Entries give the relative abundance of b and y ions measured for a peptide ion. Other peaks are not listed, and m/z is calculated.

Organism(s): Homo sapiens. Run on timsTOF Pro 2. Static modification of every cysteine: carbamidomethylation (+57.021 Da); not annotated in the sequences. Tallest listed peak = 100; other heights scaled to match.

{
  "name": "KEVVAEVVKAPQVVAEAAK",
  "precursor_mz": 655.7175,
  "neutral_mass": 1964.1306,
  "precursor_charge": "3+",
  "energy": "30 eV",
  "MZ": [912.515, 738.943, 656.361, 556.327, 456.761, 1053.630, 489.267, 655.396, 689.409, 456.282, 983.552, 815.462, 755.430, 418.230, 491.800, 755.435, 527.319, 804.970, 854.504, 910.020, 687.404, 258.145, 1111.647, 919.025, 982.593, 588.335, 838.983, 854.498, 874.501, 344.205, 605.861],
  "y": [100.0, 98.6, 97.2, 93.0, 86.0, 80.4, 73.4, 70.6, 67.8, 67.1, 67.1, 64.4, 60.8, 60.2, 58.1, 58.1, 57.3, 57.3, 53.1, 52.4, 51.8, 50.3, 50.3, 47.6, 44.1, 35.7, 30.8, 29.4, 24.5, 15.4, 14.7],
  "annotation": ["y9", "b14^2+", "b6", "y11^2+", "y9^2+", "b10", "y5", "y13^2+", "b13^2+", "b4", "y10", "y8", "b7", "y4", "b9^2+", "y15^2+", "b5", "y16^2+", "y17^2+", "b18^2+", "y7", "b2", "y11", "y18^2+", "b9", "y6", "b16^2+", "b8", "b17^2+", "y7^2+", "y12^2+"]
}

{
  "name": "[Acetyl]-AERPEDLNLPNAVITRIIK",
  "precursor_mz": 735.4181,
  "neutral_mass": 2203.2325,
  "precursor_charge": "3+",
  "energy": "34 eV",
  "MZ": [562.861, 1124.715, 903.528, 790.480, 967.448, 421.795, 1080.532, 853.405, 625.294, 484.228, 916.487, 676.425, 681.836, 1029.571, 540.770, 619.403, 646.318, 743.514, 731.370, 1027.662, 313.151, 842.582, 913.619, 1461.733, 973.029, 732.967, 740.321, 838.436],
  "y": [100.0, 46.7, 45.1, 39.7, 36.9, 36.6, 36.3, 35.3, 32.5, 30.9, 30.6, 30.0, 29.0, 29.0, 28.7, 26.2, 24.3, 21.8, 21.1, 21.1, 20.5, 20.5, 19.9, 18.9, 17.0, 16.4, 13.6, 2.8],
  "annotation": ["y10^2+", "y10", "y16^2+", "y14^2+", "b8", "y7^2+", "b9", "b7", "b5", "b8^2+", "b16^2+", "y12^2+", "b12^2+", "b18^2+", "b9^2+", "y11^2+", "b11^2+", "y6", "b13^2+", "y9", "b5^2+", "y7", "y8", "b13", "b17^2+", "y13^2+", "b6", "b15^2+"]
}

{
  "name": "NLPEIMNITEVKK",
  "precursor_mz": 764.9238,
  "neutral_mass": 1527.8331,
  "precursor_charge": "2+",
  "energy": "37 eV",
  "MZ": [325.187, 503.319, 374.276, 567.314, 454.230, 1301.713, 1075.618, 275.208, 831.493, 962.534, 1382.735, 604.366, 698.354, 717.451, 925.481, 1204.661, 1254.640, 1026.529],
  "y": [100.0, 95.2, 83.2, 78.4, 76.0, 75.2, 74.4, 66.4, 66.4, 66.4, 48.0, 45.6, 44.0, 43.2, 41.6, 35.2, 27.2, 20.8],
  "annotation": ["b3", "y4", "y3", "b5", "b4", "y11", "y9", "y2", "y7", "y8", "b12", "y5", "b6", "y6", "b8", "y10", "b11", "b9"]
}

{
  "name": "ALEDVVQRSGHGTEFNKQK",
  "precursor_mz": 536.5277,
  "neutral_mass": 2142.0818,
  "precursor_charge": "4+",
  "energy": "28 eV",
  "MZ": [755.393, 627.335, 544.778, 740.363, 758.884, 694.855, 793.420, 476.248, 808.419, 528.278, 894.468, 664.378, 1192.607, 573.289],
  "y": [100.0, 78.7, 75.3, 72.0, 70.7, 56.0, 56.0, 54.7, 38.0, 36.0, 32.7, 28.0, 24.0, 22.7],
  "annotation": ["b7", "b6", "y9^2+", "b14^2+", "y13^2+", "y12^2+", "y6", "y8^2+", "y14^2+", "b10^2+", "y7", "y5", "b11", "y10^2+"]
}

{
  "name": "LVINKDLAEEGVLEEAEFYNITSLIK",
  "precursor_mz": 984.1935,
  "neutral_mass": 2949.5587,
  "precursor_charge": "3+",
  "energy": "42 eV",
  "MZ": [460.313, 951.551, 1134.586, 835.438, 826.941, 641.356, 563.311, 926.981, 213.160, 591.822, 1139.068, 1098.619, 762.419, 1313.168, 1227.662, 788.488, 568.382, 697.898, 260.197, 561.361, 913.483, 674.445, 373.281, 1125.615, 1182.636, 683.409, 1195.610, 1427.742, 1082.046, 1000.515, 862.459, 1281.705, 1556.784, 796.493, 996.572, 1669.868, 1298.699, 867.530, 778.896],
  "y": [100.0, 89.2, 80.0, 76.4, 75.9, 72.8, 62.1, 62.1, 61.5, 59.0, 56.9, 55.9, 55.4, 54.3, 52.8, 49.7, 47.7, 45.6, 44.1, 44.1, 43.1, 41.5, 36.4, 35.9, 35.9, 35.4, 34.9, 33.8, 33.3, 32.3, 29.2, 29.2, 27.7, 26.1, 23.1, 20.0, 13.8, 9.2, 5.1],
  "annotation": ["y4", "y8", "y20^2+", "y14^2+", "b15^2+", "b12^2+", "b10^2+", "b17^2+", "b2", "b11^2+", "b20^2+", "y9", "b14^2+", "y23^2+", "y10", "y7", "b5", "b13^2+", "y2", "y5", "y16^2+", "y6", "y3", "b10", "b11", "b6", "b21^2+", "y12", "b19^2+", "b18^2+", "b16^2+", "b12", "y13", "b7", "b9", "y14", "y11", "b8", "y13^2+"]
}

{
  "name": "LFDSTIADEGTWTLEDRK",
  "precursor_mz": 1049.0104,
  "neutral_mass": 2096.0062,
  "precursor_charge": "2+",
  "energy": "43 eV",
  "MZ": [303.214, 660.367, 1048.542, 1049.479, 677.350, 992.457, 1150.526, 863.415, 1234.606],
  "y": [100.0, 82.7, 79.5, 79.5, 50.4, 47.2, 44.9, 29.9, 25.2],
  "annotation": ["y2", "y5", "y8", "b10", "b6", "b9", "b11", "b8", "y10"]
}